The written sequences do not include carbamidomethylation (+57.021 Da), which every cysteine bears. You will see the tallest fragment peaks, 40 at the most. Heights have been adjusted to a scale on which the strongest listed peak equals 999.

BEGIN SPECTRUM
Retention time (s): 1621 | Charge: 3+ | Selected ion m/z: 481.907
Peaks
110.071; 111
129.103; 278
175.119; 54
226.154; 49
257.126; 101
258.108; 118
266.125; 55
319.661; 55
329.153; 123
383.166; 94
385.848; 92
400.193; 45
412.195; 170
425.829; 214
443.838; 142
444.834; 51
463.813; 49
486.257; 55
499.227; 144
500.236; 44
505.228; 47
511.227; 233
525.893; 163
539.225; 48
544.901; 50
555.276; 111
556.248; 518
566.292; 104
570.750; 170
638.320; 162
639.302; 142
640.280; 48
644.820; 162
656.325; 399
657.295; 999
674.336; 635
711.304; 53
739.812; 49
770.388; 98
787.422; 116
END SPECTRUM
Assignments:
* 657.30 = y6
* 674.34 = b6
* 556.25 = y5
* 656.33 = b6-H2O
* 412.20 = y3
* 499.23 = y4
* 329.15 = y6 2+
* 258.11 = y2-NH3
* 787.42 = b7
* 110.07 = imm H
* 555.28 = b5-H2O
* 257.13 = y2-H2O
* 770.39 = y7
* 383.17 = int(TGSH)
* 266.13 = int(HQ)
* 486.26 = b4
* 539.23 = y5-NH3
Putative peptide: KLEDSTITGSHQQ (0.99)
Mods: none | Molecular formula: C59H98N18O24 | Calculated mass: 1442.7001 Da | Share of listed intensity explained: 61% | Observed mass: 1442.699 Da | Stretches of unproven order: K1-D4, S5-T6, H11-Q13

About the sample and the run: Organism(s): Homo sapiens. Tandem mass spectra were obtained by HCD.